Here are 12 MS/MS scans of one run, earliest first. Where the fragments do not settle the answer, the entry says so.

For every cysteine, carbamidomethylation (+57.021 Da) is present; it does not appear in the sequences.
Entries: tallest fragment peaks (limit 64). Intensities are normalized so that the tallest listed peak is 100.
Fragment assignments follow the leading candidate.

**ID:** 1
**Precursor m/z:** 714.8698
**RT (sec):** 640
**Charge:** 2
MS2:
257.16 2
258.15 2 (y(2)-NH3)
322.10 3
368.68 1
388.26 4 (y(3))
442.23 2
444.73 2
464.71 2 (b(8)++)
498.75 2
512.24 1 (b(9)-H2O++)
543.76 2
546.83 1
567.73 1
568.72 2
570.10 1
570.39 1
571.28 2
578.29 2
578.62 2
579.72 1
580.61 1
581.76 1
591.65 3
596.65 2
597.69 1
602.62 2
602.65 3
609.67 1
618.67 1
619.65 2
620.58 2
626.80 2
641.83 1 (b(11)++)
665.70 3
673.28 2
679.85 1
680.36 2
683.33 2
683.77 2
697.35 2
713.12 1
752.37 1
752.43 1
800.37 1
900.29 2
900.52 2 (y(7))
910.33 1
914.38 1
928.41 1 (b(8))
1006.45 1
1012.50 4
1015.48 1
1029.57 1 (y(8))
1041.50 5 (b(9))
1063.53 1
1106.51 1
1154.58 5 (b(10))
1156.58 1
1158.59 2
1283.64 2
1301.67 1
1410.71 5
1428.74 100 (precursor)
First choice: AAQEENRELLQK
Match probability: 0.90
Formula: C59H101N19O22; Matched intensity: 58%; Bond coverage: 6 of 11; From protein: CAP-Gly domain containing linker protein 1 (CLIP1, A0A3Q1MMB2)

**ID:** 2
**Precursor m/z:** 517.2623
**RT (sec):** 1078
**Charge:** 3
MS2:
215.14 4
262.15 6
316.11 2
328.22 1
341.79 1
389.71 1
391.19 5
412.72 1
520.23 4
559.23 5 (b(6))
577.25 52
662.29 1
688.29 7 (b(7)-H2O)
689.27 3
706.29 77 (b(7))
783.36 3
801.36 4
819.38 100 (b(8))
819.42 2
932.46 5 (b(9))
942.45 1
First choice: EGDTVGFLLDLNEK
Match probability: 0.50

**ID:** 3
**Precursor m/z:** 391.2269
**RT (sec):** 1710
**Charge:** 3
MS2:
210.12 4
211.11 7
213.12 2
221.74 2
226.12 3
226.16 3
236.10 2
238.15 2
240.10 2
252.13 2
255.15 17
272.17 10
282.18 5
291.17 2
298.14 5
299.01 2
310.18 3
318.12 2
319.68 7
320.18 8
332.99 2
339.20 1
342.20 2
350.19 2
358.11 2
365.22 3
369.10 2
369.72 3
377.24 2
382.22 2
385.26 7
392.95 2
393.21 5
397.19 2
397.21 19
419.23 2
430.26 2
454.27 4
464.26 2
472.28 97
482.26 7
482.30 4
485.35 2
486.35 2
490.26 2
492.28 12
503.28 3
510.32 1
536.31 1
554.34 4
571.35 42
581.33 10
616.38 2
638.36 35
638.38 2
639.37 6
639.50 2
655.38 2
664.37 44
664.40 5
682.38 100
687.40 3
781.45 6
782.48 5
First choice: unidentified

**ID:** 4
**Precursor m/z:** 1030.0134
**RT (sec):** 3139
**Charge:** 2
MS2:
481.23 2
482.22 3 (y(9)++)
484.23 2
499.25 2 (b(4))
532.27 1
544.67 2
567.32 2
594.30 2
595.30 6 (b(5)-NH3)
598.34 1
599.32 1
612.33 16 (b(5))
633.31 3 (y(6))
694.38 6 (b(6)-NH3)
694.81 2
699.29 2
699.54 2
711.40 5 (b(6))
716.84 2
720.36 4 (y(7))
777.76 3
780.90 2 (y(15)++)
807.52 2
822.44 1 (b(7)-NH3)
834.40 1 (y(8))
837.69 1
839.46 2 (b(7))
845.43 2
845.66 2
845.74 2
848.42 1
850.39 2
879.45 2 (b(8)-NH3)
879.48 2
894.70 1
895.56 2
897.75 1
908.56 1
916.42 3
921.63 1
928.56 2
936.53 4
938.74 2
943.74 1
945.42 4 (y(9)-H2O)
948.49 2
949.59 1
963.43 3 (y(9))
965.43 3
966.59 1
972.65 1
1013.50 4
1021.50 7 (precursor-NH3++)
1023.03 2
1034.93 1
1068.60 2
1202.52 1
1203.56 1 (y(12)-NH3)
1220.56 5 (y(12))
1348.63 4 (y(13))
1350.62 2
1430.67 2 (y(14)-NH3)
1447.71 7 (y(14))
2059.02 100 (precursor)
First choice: QELQIVQGSLENSAQSEAK
Match probability: 0.90
Formula: C85H143N25O34; Matched intensity: 71%; Bond coverage: 8 of 18; From protein: Huntingtin-interacting protein 1 (HIP1, F1MWF0)

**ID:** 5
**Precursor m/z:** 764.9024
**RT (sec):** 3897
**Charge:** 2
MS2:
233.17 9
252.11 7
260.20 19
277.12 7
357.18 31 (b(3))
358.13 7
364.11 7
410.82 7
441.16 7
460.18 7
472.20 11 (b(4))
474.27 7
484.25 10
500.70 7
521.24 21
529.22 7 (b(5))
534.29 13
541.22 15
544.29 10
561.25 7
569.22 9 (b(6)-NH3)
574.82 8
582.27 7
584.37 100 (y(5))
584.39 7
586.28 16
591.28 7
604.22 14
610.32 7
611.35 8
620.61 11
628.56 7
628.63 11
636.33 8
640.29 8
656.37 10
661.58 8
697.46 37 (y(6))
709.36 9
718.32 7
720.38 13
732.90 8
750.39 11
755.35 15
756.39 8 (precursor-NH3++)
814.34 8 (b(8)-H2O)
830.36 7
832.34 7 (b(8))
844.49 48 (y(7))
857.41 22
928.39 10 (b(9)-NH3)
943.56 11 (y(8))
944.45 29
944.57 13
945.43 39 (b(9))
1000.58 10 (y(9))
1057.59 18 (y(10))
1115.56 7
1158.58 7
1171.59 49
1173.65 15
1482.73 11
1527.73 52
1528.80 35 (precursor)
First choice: LNEDGGVM(ox)LPQVLK
Match probability: 0.99
Formula: C66H113N17O22S; Matched intensity: 40%; Bond coverage: 7 of 13; From protein: DNA mismatch repair protein (MSH6, A0AAA9SZP1)

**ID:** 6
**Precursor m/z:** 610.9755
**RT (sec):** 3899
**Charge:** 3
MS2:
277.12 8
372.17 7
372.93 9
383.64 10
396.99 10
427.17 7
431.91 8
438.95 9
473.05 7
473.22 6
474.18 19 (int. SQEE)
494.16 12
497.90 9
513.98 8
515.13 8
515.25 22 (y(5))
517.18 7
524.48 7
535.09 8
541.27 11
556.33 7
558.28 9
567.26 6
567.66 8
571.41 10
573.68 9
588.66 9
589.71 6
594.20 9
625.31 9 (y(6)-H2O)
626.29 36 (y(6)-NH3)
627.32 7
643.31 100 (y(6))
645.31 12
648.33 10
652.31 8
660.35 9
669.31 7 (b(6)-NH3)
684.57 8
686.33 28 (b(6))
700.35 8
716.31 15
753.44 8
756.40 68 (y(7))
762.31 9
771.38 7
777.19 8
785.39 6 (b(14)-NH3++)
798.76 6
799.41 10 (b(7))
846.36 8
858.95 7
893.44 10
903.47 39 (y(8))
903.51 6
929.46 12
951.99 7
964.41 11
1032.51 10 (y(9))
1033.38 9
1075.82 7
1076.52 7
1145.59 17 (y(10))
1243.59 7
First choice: LVSQEEIEFIQRGGPE
Match probability: 0.90
Formula: C80H127N21O28; Matched intensity: 46%; Bond coverage: 6 of 15; From protein: Alpha-ketoglutarate dehydrogenase component 4 (KGD4, P82908)

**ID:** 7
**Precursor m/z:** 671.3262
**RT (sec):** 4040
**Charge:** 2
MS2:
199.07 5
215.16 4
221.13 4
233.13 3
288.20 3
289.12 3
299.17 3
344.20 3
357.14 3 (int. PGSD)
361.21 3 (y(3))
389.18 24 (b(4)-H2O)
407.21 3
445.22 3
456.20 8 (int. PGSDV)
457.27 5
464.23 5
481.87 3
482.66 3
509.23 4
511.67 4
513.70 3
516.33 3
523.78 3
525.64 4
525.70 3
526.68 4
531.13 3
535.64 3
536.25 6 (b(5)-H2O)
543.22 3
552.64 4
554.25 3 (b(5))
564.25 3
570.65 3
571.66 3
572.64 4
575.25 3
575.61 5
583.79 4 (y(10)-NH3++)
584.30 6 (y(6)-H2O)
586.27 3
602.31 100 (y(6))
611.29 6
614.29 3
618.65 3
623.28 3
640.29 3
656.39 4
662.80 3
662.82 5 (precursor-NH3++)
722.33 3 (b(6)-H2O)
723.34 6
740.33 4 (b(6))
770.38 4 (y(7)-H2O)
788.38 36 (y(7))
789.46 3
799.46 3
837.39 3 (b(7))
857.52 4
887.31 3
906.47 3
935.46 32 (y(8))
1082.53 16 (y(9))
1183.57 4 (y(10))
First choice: TGTFFWPGSDVK
Match probability: 0.99
Formula: C64H88N14O18; Matched intensity: 62%; Bond coverage: 7 of 11; From protein: Ectonucleotide pyrophosphatase/phosphodiesterase family member 1 (ENPP1, F1MNS5)

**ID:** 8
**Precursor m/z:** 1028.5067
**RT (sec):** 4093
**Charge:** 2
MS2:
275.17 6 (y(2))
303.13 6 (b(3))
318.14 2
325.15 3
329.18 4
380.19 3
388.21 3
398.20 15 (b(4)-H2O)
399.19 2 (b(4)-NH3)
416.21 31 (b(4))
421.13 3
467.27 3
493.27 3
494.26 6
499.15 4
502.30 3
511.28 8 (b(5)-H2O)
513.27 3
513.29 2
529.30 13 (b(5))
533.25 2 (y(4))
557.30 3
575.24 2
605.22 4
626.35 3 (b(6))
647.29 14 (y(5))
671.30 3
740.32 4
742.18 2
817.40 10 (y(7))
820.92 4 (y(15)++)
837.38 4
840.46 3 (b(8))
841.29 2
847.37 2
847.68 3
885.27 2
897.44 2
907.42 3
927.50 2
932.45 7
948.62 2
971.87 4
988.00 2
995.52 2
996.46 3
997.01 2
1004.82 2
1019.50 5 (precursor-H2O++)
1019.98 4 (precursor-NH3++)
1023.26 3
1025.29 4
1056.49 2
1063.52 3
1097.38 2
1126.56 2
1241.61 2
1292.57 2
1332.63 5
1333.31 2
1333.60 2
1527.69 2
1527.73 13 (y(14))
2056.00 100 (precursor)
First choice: TNSLLPVDDAVNGLNEEQK
Match probability: 0.99
Formula: C86H142N24O34; Matched intensity: 64%; Bond coverage: 9 of 18; From protein: Isovaleryl-CoA dehydrogenase, mitochondrial (IVD, Q3SZI8)

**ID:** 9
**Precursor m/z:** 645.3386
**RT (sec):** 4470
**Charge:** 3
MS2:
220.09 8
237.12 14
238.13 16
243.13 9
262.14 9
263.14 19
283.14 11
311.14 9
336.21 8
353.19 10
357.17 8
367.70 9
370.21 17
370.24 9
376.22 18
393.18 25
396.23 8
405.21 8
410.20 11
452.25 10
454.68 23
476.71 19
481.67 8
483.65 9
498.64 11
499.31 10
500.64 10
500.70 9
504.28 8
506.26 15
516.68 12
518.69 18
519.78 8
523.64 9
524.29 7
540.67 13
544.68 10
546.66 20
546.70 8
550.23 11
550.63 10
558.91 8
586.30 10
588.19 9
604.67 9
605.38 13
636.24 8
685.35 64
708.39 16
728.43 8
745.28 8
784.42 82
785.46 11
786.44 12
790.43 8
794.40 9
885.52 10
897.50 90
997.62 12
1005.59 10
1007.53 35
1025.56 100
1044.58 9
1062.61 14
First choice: unknown

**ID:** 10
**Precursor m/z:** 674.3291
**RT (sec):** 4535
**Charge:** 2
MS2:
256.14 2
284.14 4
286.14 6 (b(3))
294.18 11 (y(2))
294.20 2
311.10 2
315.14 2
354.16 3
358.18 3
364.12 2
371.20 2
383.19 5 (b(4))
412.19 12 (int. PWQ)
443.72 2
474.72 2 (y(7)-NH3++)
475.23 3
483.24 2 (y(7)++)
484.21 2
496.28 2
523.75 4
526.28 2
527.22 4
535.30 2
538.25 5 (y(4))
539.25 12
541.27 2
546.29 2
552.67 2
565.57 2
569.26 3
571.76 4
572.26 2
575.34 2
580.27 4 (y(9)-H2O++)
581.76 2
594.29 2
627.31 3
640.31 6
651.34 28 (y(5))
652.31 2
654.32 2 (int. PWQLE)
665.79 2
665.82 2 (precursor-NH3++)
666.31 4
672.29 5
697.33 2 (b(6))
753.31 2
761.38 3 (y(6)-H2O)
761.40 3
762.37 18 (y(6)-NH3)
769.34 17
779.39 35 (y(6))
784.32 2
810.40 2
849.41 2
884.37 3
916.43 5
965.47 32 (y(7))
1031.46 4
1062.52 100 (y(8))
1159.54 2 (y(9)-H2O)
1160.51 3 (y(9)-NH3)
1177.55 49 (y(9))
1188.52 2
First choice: GLDPWQLEDFK
Match probability: 0.99
Formula: C63H90N14O19; Matched intensity: 70%; Bond coverage: 7 of 10; From protein: NLR family pyrin domain containing 13 (NLRP13, G3MYV6)

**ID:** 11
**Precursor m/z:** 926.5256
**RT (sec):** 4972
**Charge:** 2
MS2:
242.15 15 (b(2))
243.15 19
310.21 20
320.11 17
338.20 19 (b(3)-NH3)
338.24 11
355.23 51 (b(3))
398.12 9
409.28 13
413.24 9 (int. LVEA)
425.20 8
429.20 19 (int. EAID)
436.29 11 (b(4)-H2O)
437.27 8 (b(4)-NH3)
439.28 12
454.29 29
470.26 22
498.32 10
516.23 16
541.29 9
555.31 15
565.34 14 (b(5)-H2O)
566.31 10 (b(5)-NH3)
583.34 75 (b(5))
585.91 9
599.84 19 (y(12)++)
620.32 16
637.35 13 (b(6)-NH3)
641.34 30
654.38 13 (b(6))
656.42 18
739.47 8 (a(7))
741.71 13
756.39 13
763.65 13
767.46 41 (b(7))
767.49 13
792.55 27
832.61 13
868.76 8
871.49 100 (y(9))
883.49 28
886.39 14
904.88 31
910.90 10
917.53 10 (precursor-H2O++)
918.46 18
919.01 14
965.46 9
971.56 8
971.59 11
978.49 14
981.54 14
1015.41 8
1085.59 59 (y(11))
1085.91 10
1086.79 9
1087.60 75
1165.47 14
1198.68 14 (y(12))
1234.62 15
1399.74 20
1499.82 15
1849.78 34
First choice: QLLVEAIDVPVGTATLGR
Match probability: 0.90
Formula: C82H142N22O26; Matched intensity: 40%; Bond coverage: 6 of 17; From protein: Integrin beta (ITGB4, E1B864)

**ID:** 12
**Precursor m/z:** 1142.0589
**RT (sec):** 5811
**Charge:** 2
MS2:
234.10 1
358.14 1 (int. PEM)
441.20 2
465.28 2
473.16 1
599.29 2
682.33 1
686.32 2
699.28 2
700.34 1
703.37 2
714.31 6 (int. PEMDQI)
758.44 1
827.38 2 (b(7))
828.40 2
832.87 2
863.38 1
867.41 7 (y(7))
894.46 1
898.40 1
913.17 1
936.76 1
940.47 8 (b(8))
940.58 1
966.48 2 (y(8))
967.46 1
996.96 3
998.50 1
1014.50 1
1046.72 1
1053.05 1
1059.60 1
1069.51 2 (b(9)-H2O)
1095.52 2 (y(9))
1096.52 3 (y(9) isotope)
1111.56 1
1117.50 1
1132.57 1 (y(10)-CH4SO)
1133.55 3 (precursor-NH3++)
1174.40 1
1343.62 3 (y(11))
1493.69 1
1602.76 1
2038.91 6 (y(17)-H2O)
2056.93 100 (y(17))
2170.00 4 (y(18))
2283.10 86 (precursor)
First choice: LIPEMDQIFTEVEM(ox)TTLEK
Match probability: 0.90
Formula: C100H163N21O35S2; Matched intensity: 85%; Bond coverage: 7 of 18; From protein: Hypoxia up-regulated protein 1 (HYOU1, A0A3Q1MJM1)

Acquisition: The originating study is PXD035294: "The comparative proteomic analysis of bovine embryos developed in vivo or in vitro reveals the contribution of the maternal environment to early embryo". The specimen is from Bos taurus. Digestion: trypsin. MS used: timsTOF.